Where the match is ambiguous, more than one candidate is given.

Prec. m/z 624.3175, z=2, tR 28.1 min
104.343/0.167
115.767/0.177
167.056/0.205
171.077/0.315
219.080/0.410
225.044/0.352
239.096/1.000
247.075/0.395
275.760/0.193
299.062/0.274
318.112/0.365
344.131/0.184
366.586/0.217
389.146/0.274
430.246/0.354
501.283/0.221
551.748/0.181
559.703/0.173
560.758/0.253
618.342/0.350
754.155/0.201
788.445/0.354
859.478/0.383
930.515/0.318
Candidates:
* DMAAAGLHSNVR(+6) 90%
Mods: a heavy SILAC label on R12; Formula: C44[13C]6H84N18O17S; Calculated monoisotopic mass: 1246.6184 Da; Share of listed intensity explained: 47%; Bond coverage: 5 of 11; Taxon: Homo sapiens; Precursor neutral mass: 1246.620 Da; Order not shown by the fragments: D1-M2, G6-L7, H8-R12
Peaks accounted for:
a(2): 219.080
b(2): 247.075
b(3): 318.112
b(4): 389.146
y(8)(2+): 430.246
y(10)(2+): 501.283
y(5): 618.342
y(7): 788.445
y(8): 859.478
y(9): 930.515

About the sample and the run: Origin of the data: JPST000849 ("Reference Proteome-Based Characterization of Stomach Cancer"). The biological material was derived from Homo sapiens. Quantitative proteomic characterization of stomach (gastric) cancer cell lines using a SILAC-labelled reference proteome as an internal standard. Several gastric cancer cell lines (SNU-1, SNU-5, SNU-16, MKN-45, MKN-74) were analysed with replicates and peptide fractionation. Recorded for this sample: strain: SNU-1; material: cells; health: stomach cancer; fraction: fraction 7. For digestion, trypsin was used. Measured on Q Exactive (HCD).